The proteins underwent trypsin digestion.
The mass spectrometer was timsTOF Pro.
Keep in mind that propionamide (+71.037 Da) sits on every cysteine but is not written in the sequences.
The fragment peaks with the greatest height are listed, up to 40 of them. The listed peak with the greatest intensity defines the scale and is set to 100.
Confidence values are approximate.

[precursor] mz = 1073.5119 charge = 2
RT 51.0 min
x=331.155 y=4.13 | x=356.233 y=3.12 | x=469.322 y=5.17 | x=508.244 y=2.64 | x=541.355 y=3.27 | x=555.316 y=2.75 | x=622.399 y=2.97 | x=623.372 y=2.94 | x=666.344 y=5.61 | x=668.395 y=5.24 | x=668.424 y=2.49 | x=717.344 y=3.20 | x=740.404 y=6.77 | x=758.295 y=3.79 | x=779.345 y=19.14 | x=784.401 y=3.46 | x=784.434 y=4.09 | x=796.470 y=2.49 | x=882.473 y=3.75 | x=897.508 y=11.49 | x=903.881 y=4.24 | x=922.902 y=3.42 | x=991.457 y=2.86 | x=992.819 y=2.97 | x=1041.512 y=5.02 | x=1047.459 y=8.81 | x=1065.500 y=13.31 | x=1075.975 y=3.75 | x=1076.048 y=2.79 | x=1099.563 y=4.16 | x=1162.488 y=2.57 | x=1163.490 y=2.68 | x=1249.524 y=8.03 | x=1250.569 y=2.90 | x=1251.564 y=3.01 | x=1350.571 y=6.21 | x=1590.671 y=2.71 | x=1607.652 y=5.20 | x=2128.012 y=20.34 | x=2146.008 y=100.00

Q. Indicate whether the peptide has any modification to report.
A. Yes. On the peptide: oxidation on M17.

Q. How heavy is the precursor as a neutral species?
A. Mass (neutral) 2145.009 Da, computed as (m/z − 1.00728) × 2.

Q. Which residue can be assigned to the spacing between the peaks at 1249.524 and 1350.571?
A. The residue matching the gap of 101.047 is threonine (T), residue mass 101.048.

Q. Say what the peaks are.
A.
508.244: y4
668.395: b6
779.345: y6
897.508: b8
903.881: y16^2
1041.512: prec-CH4SO^2
1047.459: y9
1099.563: b10
1162.488: y10
1163.490: y10 iso1
1249.524: y11
1350.571: y12
1607.652: y14
2146.008: prec

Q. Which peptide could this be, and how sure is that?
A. LLIQAEQTSDGPNPCDM[+15.9949]VK
Confidence: 0.99

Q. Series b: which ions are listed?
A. b6, b8 and b10.

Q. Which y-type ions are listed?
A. y4, y6, y9, y10, y11, y12, y14 and y16.